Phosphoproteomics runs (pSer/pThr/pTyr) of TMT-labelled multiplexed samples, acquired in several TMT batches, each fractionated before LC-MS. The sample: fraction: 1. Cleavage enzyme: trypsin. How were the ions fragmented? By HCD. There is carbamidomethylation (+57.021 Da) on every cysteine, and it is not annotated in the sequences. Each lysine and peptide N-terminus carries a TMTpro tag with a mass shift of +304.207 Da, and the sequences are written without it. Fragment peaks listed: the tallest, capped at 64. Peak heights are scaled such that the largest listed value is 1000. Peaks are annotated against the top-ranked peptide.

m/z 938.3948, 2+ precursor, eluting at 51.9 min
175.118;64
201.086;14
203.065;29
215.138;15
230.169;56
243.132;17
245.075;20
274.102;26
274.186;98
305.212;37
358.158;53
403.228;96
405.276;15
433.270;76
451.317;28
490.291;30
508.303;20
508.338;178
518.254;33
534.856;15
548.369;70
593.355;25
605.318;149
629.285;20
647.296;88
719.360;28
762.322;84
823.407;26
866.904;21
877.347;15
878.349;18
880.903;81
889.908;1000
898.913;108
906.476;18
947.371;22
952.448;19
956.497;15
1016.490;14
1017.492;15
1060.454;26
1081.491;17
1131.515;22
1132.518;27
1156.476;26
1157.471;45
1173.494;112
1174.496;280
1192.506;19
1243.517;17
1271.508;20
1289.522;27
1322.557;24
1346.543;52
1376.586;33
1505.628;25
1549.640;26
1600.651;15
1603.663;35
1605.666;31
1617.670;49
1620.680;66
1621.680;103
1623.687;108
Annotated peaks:
| m/z | ion |
|---|---|
| 175.118 | y1 |
| 274.186 | y2 |
| 305.212 | cleaved tag |
| 403.228 | y3 |
| 405.276 | a1 |
| 433.270 | b1 |
| 490.291 | b2 |
| 518.254 | y4 |
| 605.318 | b3 |
| 629.285 | y5-18 |
| 647.296 | y5 |
| 719.360 | b4 |
| 762.322 | y6 |
| 877.347 | y7 |
| 1016.490 | b7-98 |
| 1017.492 | b7-98 isotope |
| 1131.515 | b8-98 |
| 1132.518 | b8-98 isotope |
| 1173.494 | y10-98 |
Match: QGDNIS(+79.97)DDEDEVR - 0.99
PTMs: phosphorylation on S6
Formula: C65[13C]7H116N19[15N]2O35P
Monoisotopic mass: 1874.7856 Da
Error: -5.6 ppm
Share of listed intensity explained: 26%
Precursor neutral mass: 1874.775 Da
Residues whose order the peaks leave open: I5-S6